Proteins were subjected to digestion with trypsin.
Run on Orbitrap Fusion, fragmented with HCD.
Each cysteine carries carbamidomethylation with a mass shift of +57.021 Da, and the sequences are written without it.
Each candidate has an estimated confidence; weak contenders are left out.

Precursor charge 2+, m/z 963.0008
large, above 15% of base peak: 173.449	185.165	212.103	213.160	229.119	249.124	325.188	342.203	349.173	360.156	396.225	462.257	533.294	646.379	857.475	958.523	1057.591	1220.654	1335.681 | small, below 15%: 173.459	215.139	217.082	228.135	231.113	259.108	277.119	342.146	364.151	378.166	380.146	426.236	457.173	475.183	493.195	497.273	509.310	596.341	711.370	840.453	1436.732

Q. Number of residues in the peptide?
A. It contains 17 residues.

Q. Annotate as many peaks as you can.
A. 185.165: a2; 212.103: int(PN); 213.160: b2; 217.082: int(TD); 228.135: int(NL); 229.119: int(VE); 231.113: int(FT-H2O); 249.124: int(FT); 259.108: int(EF-H2O); 277.119: int(EF); 325.188: int(PNL); 342.203: b3; 349.173: y3; 360.156: int(EFT-H2O); 364.151: int(FTD); 378.166: int(EFT); 380.146: int(TDY); 396.225: int(PNLA); 426.236: int(TPNL); 462.257: y4; 493.195: int(EFTD); 509.310: int(PNLAL); 533.294: y5; 596.341: int(PNLALS); 646.379: y6; 840.453: y8-NH3; 857.475: y8; 958.523: y9; 1057.591: y10; 1220.654: y11; 1335.681: y12; 1436.732: y13

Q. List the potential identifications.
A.
  IVEFTDYVTPNLALSDK [99%]

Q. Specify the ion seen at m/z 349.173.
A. The ion y3 gives the peak at m/z 349.173; it corresponds to the last 3 residues (SDK), charge 1+.

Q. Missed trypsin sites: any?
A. None present.

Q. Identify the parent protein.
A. NLPA lipoprotein (metQ, D5RAR6), residues 54 to 70.

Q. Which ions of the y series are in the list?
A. y3, y4, y5, y6, y8, y9, y10, y11, y12 and y13.